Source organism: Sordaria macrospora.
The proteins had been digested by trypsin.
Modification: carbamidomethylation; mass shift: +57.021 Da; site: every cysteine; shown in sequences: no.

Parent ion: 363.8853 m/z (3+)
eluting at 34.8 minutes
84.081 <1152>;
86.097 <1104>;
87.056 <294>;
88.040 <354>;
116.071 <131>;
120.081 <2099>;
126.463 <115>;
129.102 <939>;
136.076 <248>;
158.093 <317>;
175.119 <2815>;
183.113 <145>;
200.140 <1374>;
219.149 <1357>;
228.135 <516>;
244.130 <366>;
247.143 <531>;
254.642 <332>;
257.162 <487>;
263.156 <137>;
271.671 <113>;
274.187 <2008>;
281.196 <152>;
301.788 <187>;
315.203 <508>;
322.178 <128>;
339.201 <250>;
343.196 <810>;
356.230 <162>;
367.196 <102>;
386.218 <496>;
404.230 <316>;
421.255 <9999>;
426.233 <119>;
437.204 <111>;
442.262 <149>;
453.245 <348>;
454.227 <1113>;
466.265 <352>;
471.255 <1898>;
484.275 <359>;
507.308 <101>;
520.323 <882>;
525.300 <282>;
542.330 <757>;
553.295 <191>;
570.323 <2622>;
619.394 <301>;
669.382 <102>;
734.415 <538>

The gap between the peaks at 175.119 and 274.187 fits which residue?
They sit 99.068 apart, and that matches valine (V) (residue mass 99.068).

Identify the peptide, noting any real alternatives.
* NIKDVVFVR (secure)

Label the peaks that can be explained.
421.255 [y3], 175.119 [y1], 570.323 [b5], 120.081 [immonium F], 274.187 [y2], 471.255 [b4], 200.140 [a2], 219.149 [internal-VF-28], 84.081 [immonium K-17], 454.227 [b4-17], 86.097 [immonium L/I], 520.323 [y4], 343.196 [internal-KDV], 542.330 [a5], 734.415 [y6], 247.143 [internal-VF], 228.135 [b2], 257.162 [y2-17], 244.130 [internal-KD], 88.040 [immonium D], 453.245 [b4-18], 158.093 [y1-17], 404.230 [y3-17], 619.394 [y5], 87.056 [a1], 339.201 [b3-17], 553.295 [b5-17], 356.230 [b3], 442.262 [internal-KDVV]

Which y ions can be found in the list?
y1, y2, y3, y4, y5 and y6.